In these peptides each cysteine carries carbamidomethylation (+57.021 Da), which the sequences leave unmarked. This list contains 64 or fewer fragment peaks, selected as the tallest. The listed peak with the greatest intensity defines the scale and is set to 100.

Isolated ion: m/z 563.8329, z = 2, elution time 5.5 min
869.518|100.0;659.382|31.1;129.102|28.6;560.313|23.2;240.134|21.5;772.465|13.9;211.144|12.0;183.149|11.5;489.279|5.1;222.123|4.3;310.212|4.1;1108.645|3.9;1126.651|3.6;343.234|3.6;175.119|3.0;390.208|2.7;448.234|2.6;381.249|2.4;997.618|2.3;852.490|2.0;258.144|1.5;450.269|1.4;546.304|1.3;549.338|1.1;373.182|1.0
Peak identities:
m/z 175.119: y1
m/z 390.208: y3
m/z 489.279: y4
m/z 560.313: y5
m/z 659.382: y6
m/z 772.465: y7
m/z 869.518: y8
m/z 997.618: y9
m/z 258.144: b2
m/z 373.182: y3-NH3
m/z 852.490: y8-NH3
m/z 240.134: b2-H2O
m/z 450.269: b4-H2O
m/z 549.338: b5-H2O
m/z 1126.651: parent
m/z 183.149: internal PL-CO
m/z 211.144: internal PL
m/z 310.212: internal PLV
m/z 381.249: internal PLVA
Best hit: EKPLVAVNTR, probability 0.99
Calculated mass: 1125.6506 Da | Error: +0.6 ppm | Share of listed intensity explained: 85% | Backbone bonds with an ion: 8 of 9 | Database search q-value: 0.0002 | Neutral mass: 1125.651 Da | Residues the ladder does not order: N8-T9

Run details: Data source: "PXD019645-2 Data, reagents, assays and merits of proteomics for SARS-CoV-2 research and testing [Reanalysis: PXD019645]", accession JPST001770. The digestion used trypsin. These spectra were measured on Orbitrap Fusion Lumos.